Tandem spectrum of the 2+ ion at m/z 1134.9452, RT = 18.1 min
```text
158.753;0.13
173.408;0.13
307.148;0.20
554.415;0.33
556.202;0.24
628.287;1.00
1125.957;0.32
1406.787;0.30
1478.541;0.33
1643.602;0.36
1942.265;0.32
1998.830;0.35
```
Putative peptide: ERDC[+57.0215]EAQC[+57.0215]YEHYPHSC[+57.0215]K [60%]; alternatively other [40%]
Fragment matches:
- 307.15: y(2)
- 628.29: y(5)
- 1125.96: precursor-H2O++
- 1478.54: b(11)

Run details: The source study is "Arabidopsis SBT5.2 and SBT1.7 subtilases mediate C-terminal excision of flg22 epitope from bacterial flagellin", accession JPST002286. Proteins were digested with trypsin. Instrument: Q Exactive; fragmentation: HCD.